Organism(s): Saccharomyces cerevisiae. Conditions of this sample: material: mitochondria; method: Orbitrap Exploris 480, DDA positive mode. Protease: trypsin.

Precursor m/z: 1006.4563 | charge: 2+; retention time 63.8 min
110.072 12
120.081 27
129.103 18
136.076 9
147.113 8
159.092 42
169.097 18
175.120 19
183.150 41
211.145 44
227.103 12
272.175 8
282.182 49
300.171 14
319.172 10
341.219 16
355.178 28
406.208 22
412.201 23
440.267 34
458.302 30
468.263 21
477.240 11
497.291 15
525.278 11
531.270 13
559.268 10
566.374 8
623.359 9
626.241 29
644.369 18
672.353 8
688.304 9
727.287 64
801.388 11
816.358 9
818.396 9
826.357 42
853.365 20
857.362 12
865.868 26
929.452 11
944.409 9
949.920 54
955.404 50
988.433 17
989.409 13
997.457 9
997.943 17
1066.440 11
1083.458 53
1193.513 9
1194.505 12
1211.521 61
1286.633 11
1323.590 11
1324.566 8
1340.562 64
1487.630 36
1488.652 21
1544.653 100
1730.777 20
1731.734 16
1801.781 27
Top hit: LPAWGFEQQEVTC(+45.99)ASSGR
Estimated probability: 0.99
Modified residues: methylthio (MMTS) blocking on C13
Calculated monoisotopic mass: 2010.8928 Da
Matched intensity: 76%
Bonds covered: 16 of 17
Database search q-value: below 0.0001
Source protein: Dolichyl-phosphate-mannose--protein mannosyltransferase 1 (PMT1, P33775)
Location: 486-503
Organism: Saccharomyces cerevisiae
Measured neutral mass: 2010.898 Da
Peak assignments: 175.120 is y1; 319.172 is y3; 406.208 is y4; 477.240 is y5; 626.241 is y6; 727.287 is y7; 826.357 is y8; 955.404 is y9; 1083.458 is y10; 1211.521 is y11; 1340.562 is y12; 1487.630 is y13; 1544.653 is y14; 865.868 is y15²⁺; 1801.781 is y16; 949.920 is y17²⁺; 211.145 is b2; 282.182 is b3; 468.263 is b4; 525.278 is b5; 672.353 is b6; 801.388 is b7; 929.452 is b8; 1066.440 is y10-NH3; 1193.513 is y11-H2O; 1194.505 is y11-NH3; 857.362 is y15-NH3²⁺; 183.150 is a2; 440.267 is a4; 497.291 is a5; 997.457 is prec-H2O²⁺; 997.943 is prec-NH3²⁺; 169.097 is int PA; 355.178 is int PAW; 412.201 is int PAWG; 559.268 is int PAWGF; 120.081 is immonium F; 159.092 is immonium W